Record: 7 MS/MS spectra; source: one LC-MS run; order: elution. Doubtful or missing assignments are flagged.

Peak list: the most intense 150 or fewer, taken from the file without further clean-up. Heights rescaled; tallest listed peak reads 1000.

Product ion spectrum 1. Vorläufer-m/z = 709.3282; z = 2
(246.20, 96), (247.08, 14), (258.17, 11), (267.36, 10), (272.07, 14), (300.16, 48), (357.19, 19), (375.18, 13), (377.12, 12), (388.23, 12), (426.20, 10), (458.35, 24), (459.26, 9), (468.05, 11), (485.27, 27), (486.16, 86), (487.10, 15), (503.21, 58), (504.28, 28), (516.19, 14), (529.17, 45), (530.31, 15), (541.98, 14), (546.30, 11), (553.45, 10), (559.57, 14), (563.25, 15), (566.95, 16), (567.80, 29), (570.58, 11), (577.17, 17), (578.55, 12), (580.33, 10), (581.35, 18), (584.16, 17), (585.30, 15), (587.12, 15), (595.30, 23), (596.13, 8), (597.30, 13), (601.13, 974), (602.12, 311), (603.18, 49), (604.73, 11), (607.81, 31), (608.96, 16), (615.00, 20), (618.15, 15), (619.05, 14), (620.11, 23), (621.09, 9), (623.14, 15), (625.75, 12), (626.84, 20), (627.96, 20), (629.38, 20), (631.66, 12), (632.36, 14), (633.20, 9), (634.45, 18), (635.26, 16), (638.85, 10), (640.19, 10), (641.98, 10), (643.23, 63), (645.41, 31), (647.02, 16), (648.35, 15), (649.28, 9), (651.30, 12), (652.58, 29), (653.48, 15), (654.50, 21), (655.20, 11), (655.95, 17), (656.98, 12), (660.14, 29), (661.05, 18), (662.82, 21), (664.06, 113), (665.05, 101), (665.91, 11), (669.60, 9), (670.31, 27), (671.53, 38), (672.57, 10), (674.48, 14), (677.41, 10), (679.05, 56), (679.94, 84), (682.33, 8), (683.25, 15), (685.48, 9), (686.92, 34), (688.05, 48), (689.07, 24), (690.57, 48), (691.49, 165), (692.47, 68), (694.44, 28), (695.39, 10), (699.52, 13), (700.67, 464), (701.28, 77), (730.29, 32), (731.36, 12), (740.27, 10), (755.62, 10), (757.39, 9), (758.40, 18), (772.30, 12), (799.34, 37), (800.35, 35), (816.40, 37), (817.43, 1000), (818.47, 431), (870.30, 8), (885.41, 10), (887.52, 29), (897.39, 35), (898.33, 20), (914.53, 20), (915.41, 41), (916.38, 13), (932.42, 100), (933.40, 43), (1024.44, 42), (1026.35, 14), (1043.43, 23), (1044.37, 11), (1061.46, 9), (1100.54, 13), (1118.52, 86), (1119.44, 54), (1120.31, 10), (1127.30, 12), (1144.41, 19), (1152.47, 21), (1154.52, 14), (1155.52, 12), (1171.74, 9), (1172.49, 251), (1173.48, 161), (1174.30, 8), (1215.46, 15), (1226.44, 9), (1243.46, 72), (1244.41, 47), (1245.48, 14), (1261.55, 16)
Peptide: C[Pyro-carbamidomethyl]RGEDSKVQEAR
Match confidence: 75%
Also possible: none
Precursor neutral mass: 1416.642 Da
Interpreted peaks: 246.20 [y2], 300.16 [b2], 485.27 [y4-H2O], 486.16 [b4], 487.10 [b4 isotope], 503.21 [y4], 601.13 [b5], 602.12 [b5 isotope], 670.31 [b6-H2O], 688.05 [b6], 689.07 [b6 isotope], 700.67 [precursor-H2O++], 730.29 [y6], 731.36 [y6 isotope], 816.40 [b7], 817.43 [y7], 818.47 [y7 isotope], 897.39 [b8-H2O], 932.42 [y8], 933.40 [y8 isotope], 1043.43 [b9], 1044.37 [b9 isotope], 1118.52 [y10], 1119.44 [y10 isotope], 1172.49 [b10], 1173.48 [b10 isotope], 1243.46 [b11], 1244.41 [b11 isotope]

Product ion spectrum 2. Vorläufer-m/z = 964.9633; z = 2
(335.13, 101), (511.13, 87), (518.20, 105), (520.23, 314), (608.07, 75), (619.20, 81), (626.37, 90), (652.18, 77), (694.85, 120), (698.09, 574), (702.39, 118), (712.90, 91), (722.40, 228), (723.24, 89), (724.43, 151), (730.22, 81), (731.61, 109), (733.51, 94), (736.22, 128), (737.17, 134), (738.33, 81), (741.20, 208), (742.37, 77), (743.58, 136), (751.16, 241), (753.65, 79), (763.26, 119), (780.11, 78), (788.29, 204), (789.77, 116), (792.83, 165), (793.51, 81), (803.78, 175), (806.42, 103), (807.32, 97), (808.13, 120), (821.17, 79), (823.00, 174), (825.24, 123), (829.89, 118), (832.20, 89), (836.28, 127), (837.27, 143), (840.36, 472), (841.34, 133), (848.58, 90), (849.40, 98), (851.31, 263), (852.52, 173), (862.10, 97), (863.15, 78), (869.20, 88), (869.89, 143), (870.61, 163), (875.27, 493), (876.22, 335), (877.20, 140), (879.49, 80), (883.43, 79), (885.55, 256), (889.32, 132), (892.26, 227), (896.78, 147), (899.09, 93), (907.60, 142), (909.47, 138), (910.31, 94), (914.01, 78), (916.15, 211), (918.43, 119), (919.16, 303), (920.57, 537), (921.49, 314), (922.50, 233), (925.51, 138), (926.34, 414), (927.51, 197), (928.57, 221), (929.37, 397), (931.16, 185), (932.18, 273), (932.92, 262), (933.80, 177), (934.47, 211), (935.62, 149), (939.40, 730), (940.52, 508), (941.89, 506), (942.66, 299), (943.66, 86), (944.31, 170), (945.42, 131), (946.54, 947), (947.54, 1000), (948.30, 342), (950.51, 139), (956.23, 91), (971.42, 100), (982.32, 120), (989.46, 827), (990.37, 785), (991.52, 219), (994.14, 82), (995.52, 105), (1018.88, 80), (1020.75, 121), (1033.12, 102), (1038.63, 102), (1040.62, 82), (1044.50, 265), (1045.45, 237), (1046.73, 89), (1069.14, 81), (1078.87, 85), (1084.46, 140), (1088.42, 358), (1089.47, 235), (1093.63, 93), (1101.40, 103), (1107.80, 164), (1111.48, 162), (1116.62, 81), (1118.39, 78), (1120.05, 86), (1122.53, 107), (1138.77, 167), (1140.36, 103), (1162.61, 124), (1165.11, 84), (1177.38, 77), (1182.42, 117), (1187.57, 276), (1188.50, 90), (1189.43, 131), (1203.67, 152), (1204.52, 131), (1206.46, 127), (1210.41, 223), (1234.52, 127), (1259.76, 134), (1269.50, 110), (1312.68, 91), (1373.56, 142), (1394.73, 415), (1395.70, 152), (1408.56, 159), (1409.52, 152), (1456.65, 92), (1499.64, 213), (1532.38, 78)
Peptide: MVSQSHAVVPEGADKGC[Carbamidomethyl]R as its M+1 isotope
Match confidence: 90%
Also possible: none
Calculated monoisotopic mass: 1926.9040 Da
Bond coverage: 8 of 17
From protein: Macrophage mannose receptor 1 (Mrc1, Q61830)
Precursor neutral mass: 1927.912 Da (M+1 peak)
Interpreted peaks: 335.13 [y2], 520.23 [y4], 652.18 [b6-H2O], 763.26 [y7], 840.36 [b8], 841.34 [b8 isotope], 899.09 [y17++], 939.40 [b9], 940.52 [b9 isotope], 971.42 [y9-H2O], 989.46 [y9], 1088.42 [y10], 1089.47 [y10 isotope], 1187.57 [y11], 1188.50 [y11 isotope], 1395.70 [y13], 1408.56 [b14], 1409.52 [b14 isotope]

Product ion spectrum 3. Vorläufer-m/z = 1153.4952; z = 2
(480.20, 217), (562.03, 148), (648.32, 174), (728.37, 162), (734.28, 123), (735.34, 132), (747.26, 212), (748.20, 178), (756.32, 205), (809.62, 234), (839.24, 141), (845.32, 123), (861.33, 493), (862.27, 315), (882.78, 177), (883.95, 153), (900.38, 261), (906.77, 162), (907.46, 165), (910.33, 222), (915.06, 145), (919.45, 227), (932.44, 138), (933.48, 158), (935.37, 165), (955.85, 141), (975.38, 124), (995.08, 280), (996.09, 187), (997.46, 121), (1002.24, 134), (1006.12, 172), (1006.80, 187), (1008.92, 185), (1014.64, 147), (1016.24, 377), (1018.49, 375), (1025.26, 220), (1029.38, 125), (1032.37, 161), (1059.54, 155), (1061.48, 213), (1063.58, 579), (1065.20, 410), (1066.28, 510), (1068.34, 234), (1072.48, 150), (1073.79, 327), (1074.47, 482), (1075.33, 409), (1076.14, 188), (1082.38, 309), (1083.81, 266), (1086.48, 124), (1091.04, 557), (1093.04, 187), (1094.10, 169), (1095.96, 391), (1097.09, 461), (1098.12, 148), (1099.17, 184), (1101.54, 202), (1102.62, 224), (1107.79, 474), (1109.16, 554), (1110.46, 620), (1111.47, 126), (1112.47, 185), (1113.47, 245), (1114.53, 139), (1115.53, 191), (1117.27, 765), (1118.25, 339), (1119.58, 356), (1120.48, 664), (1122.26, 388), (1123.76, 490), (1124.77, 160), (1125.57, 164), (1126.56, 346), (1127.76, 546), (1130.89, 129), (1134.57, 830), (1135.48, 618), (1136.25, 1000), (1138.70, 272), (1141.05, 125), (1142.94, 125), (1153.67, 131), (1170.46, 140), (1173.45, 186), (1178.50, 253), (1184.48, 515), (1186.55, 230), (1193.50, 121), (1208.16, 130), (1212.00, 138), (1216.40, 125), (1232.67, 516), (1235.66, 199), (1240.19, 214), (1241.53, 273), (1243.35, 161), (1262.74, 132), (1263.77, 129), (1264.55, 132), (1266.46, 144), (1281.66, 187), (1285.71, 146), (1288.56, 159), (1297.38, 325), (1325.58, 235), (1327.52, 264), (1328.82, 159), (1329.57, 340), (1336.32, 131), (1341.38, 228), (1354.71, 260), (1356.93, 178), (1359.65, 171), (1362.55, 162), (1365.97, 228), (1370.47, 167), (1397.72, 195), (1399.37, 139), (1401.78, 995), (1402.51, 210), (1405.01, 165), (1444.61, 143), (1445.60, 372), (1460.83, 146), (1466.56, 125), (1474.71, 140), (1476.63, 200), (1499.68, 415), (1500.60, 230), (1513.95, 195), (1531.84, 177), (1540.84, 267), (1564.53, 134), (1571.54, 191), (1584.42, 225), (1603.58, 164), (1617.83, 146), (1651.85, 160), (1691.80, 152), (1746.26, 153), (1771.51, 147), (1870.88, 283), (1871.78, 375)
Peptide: KYRNPSN[Deamidated]C[Carbamidomethyl]YGEESNAVC[Carbamidomethyl]EK
Match confidence: 55%
Also possible: KYRN[Deamidated]PSNC[Carbamidomethyl]YGEESNAVC[Carbamidomethyl]EK (confidence 5%)
Too few site-determining ions to place the modification firmly.
Precursor neutral mass: 2304.976 Da
Interpreted peaks (first sequence): 728.37 [b6-H2O], 861.33 [b7], 862.27 [b7 isotope], 1065.20 [y9], 1122.26 [y10], 1184.48 [b9], 1241.53 [b10], 1370.47 [b11], 1445.60 [y12], 1499.68 [b12], 1500.60 [b12 isotope], 1771.51 [b15]

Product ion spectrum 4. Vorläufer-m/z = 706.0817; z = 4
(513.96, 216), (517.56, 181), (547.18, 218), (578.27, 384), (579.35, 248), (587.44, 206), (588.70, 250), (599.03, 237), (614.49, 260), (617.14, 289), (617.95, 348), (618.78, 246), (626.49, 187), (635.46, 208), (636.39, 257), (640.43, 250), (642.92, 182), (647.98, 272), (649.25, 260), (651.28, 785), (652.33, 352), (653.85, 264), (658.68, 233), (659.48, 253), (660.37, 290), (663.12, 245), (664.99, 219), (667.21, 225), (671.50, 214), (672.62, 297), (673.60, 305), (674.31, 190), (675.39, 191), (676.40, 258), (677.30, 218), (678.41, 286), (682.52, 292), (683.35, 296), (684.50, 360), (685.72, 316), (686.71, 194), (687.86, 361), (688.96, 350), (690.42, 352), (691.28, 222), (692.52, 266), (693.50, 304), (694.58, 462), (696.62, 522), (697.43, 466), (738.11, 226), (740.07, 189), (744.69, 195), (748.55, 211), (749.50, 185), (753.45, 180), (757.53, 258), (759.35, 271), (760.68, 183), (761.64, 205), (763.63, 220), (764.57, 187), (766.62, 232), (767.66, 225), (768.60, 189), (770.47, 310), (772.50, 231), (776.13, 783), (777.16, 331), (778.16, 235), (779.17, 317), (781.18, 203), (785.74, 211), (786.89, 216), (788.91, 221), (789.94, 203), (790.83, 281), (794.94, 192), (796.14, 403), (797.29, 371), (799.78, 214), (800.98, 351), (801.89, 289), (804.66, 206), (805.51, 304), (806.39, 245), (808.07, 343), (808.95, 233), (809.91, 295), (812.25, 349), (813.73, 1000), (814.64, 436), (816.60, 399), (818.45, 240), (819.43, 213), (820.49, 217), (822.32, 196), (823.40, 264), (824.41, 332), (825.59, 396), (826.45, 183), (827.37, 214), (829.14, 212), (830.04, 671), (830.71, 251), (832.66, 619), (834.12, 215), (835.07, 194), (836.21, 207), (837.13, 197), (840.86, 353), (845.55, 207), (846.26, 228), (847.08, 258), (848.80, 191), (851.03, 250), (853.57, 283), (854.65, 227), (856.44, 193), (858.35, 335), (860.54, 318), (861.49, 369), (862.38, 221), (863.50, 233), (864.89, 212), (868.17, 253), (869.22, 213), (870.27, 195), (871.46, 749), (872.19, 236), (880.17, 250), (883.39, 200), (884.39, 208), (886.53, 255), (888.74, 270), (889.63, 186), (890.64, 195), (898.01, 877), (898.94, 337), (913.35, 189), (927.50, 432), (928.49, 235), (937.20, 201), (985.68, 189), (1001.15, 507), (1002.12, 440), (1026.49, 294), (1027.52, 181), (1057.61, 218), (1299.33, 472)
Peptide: IGGELEEQAVMLDDFSHELESTQSR as its M+1 isotope
Match confidence: 75%
Also possible: none
Precursor neutral mass: 2820.298 Da (M+1 peak)
Interpreted peaks: 578.27 [y5], 693.50 [b13++], 776.13 [y13++], 820.49 [y7], 824.41 [b15++], 832.66 [y14++], 856.44 [b8], 898.01 [y15++], 927.50 [b9], 928.49 [b9 isotope], 1001.15 [b18++], 1026.49 [b10], 1027.52 [b10 isotope], 1057.61 [b19++]

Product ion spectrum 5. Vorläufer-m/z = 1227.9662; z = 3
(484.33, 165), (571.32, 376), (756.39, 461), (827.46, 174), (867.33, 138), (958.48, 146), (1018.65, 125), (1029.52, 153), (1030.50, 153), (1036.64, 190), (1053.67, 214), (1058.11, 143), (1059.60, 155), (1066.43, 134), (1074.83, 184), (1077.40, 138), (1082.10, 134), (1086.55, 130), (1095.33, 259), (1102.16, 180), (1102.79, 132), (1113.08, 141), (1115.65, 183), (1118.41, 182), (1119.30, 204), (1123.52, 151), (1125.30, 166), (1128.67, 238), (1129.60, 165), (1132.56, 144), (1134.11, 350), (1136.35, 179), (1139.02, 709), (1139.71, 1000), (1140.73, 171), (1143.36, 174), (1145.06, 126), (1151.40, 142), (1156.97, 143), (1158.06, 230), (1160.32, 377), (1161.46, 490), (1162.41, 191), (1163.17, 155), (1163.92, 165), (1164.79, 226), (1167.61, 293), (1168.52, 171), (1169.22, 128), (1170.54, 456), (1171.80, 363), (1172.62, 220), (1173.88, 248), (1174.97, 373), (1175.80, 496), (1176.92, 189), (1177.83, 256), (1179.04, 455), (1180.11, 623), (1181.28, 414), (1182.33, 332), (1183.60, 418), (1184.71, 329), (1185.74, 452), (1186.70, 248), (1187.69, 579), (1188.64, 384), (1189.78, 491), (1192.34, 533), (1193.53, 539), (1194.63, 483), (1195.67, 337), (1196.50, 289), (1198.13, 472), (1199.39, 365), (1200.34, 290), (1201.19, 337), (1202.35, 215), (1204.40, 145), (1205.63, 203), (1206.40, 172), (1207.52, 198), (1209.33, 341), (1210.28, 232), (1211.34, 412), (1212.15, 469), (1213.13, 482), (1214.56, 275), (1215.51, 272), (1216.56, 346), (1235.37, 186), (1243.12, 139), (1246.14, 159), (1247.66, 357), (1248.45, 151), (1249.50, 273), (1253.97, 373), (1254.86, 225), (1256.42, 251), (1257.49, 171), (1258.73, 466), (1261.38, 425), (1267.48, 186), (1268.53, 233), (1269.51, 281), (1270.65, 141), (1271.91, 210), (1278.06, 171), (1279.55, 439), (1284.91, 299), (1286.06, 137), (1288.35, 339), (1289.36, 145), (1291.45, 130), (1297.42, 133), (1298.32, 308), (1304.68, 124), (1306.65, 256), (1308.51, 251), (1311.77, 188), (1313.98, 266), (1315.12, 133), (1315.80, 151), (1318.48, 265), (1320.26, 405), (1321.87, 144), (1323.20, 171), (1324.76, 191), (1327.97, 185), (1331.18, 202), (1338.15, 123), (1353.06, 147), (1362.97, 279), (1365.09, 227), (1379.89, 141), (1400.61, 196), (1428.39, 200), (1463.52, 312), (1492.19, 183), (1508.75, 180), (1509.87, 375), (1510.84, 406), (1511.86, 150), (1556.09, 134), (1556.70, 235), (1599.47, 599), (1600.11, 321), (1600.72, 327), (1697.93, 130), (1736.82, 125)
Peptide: unknown
Precursor neutral mass: 3680.877 Da

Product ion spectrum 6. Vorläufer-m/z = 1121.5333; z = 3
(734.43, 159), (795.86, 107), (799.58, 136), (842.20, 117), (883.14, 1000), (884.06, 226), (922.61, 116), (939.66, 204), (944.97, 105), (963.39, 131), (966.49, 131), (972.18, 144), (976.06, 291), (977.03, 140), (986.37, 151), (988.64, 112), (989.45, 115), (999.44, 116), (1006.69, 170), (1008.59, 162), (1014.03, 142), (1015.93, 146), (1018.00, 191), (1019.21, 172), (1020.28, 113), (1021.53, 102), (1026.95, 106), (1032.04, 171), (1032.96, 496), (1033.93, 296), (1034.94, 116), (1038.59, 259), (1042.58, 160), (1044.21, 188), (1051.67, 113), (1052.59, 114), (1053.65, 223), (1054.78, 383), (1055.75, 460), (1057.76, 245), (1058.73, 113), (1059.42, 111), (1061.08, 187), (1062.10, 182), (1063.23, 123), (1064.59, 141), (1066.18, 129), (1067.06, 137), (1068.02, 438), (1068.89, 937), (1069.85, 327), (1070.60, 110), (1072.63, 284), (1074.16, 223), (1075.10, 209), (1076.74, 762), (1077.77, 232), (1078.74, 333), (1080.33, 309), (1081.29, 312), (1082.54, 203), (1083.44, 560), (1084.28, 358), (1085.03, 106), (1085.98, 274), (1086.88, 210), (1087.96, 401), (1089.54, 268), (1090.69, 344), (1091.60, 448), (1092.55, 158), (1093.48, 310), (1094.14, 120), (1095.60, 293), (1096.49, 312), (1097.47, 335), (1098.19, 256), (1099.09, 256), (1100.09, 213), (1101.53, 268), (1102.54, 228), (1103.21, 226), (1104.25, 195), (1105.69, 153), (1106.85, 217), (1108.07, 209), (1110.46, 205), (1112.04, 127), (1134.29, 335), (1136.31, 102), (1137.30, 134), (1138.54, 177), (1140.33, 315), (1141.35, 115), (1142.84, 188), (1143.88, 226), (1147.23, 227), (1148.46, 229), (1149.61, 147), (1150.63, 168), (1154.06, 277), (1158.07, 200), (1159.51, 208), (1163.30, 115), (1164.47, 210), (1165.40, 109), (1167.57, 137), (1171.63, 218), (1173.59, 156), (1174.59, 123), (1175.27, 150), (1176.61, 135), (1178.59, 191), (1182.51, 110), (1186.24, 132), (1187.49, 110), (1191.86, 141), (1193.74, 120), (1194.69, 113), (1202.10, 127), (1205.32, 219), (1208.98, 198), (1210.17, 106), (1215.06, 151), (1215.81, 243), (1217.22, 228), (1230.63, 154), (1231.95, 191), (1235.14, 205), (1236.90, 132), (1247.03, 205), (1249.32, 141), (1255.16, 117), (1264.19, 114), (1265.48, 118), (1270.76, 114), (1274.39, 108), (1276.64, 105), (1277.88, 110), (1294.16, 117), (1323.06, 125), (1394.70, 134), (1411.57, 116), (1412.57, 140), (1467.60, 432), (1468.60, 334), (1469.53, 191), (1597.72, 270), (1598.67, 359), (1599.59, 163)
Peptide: none found
Precursor neutral mass: 3361.578 Da

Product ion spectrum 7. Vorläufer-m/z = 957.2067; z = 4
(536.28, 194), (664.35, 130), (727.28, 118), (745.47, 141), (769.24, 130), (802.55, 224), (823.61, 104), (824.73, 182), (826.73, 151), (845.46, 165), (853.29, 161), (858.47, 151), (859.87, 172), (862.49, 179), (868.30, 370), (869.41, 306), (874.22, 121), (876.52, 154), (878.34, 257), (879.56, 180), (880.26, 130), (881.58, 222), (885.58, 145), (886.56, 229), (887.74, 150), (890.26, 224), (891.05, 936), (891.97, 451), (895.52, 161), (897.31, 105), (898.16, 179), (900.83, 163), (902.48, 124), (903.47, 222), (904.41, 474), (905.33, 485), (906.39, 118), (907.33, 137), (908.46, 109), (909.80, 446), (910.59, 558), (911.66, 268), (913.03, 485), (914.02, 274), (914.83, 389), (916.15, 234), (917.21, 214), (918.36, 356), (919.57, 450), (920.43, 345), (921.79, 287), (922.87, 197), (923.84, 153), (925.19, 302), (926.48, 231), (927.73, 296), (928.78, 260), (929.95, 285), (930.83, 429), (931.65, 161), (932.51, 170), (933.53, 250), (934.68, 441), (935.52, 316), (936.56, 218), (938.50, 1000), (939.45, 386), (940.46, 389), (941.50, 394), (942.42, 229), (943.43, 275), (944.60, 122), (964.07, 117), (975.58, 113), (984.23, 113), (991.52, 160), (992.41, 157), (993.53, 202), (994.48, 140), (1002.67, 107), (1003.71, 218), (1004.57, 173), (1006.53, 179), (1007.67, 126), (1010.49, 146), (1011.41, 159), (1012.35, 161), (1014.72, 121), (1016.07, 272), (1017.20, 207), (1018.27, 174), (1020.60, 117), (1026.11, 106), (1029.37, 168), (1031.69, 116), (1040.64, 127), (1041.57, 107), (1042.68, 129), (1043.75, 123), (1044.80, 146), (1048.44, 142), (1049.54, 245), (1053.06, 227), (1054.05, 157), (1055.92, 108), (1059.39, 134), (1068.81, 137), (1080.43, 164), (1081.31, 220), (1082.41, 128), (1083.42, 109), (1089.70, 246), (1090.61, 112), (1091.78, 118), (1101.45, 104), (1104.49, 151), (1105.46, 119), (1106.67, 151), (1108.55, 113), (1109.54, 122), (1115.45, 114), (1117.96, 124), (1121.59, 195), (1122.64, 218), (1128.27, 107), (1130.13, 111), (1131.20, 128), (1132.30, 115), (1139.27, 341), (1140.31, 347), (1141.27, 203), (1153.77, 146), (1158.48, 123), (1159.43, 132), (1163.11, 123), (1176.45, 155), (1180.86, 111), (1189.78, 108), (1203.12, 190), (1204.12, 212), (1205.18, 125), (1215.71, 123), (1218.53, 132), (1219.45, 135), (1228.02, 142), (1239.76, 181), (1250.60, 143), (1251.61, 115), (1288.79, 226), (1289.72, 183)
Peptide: ATPPQIVN[Deamidated]GNHYC[Carbamidomethyl]GDYELFVEAVEQDTLQEFLK
Match confidence: 35%
Also possible: none
Precursor neutral mass: 3824.798 Da
Interpreted peaks: 536.28 [y4], 664.35 [y5], 993.53 [y8 or b10], 1016.07 [b18++], 1089.70 [b19++], 1121.59 [y9], 1139.27 [b20++], 1250.60 [y10], 1251.61 [y10 isotope], 1288.79 [b23++]

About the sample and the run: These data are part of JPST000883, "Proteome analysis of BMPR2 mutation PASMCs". This one is from Mus musculus. Recorded for this sample: material: pulmonary artery smooth muscle cells; genotype: BMPR2 mutant, PERK conditional knockout; treatment: hypoxia. The proteins underwent trypsin digestion. Acquisition instrument: Orbitrap Fusion ETD. The fragment scans are low resolution (about ±0.5 m/z).